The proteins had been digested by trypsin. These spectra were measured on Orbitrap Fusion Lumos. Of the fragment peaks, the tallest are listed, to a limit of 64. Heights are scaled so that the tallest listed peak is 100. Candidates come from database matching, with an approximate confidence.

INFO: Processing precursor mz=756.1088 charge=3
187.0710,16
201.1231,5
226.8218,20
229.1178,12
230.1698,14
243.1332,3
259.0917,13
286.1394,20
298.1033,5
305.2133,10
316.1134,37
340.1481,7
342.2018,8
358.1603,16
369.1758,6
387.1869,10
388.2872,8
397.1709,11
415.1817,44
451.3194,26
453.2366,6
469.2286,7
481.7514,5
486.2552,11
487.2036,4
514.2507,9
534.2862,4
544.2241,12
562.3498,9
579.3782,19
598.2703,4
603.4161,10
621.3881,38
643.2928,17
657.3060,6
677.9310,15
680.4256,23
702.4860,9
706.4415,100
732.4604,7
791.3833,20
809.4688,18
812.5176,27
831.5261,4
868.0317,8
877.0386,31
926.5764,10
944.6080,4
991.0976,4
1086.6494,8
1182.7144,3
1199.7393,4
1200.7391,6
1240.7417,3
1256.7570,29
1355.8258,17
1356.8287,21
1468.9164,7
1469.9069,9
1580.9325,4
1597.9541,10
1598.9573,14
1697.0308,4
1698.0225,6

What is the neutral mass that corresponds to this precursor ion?
Computed: 2265.305 Da. Method: (m/z − 1.00728) × 3.

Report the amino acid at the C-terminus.
That is lysine (K).

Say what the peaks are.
{"y7^2": 706.44, "b4": 415.18, "y5^2": 621.39, "internal GEE": 316.11, "y10^2": 877.04, "y9^2": 812.52, "y1": 451.32, "y3": 680.43, "b3": 286.14, "y2": 579.38, "y4": 809.47, "b6": 643.29, "internal GE": 187.07, "internal EEV": 358.16, "y6^2": 677.93, "internal EE": 259.09, "internal EV": 229.12, "a5": 486.26, "b4-H2O": 397.17, "a4": 387.19, "cleaved tag": 305.21, "y11^2": 926.58, "internal GIK[TMTpro]": 603.42, "b5": 514.25, "internal VGIK[TMTpro]": 702.49, "y2-NH3": 562.35, "internal VEI": 342.20, "y10-H2O^2": 868.03, "internal EEV-H2O": 340.15, "internal GIK[TMTpro]E": 732.46, "internal GEE-H2O": 298.10, "internal EV-CO": 201.12, "internal EEVE": 487.20, "y12^2": 991.10, "internal EI": 243.13}

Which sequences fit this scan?
VGEEVEIVGIK[TMTpro]ETQK[TMTpro], probability 99%

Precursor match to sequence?
We calculate m/z 756.1098, so the error is -1.4 ppm.

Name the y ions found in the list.
y1, y2, y3, y4, y5, y6, y7, y9, y10, y11 and y12.

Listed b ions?
b3, b4, b5 and b6.